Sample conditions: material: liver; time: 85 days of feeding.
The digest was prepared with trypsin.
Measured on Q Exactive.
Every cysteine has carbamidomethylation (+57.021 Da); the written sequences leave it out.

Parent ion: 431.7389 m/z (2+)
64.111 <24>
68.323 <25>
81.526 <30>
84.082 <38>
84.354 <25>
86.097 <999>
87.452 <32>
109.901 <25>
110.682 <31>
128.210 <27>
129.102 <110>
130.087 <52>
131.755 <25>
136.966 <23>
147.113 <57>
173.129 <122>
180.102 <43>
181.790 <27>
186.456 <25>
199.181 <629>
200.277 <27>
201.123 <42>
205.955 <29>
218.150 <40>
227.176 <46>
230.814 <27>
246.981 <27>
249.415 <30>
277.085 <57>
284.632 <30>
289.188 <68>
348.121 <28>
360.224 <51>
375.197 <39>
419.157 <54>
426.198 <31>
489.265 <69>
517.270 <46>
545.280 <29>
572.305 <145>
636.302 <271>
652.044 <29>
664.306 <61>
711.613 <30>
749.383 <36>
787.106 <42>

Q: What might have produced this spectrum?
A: LIM[Oxidation]EAAAK, probability 0.99

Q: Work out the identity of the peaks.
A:
y1+ 147.113
y2+ 218.150
y3+ 289.188
y4+ 360.224
y5+ 489.265
y6+ 636.302
y7+ 749.383
y7++ 375.197
b2+ 227.176
y1-H2O+ 129.102
y1-NH3+ 130.087
y2-NH3+ 201.123
y6-CH4SO+ 572.305
a2+ 199.181
int(M[Oxidation]E) 277.085
int(M[Oxidation]EA) 348.121
int(M[Oxidation]EAA) 419.157
imm K-NH3 84.082
imm L/I 86.097

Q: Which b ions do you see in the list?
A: b2.

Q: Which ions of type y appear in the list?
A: y1, y2, y3, y4, y5, y6 and y7.

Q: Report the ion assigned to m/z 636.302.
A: The signal at m/z 636.302 is annotated y6+: the last 6 residues (MEAAAK), charge 1+.

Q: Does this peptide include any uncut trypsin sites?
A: Zero.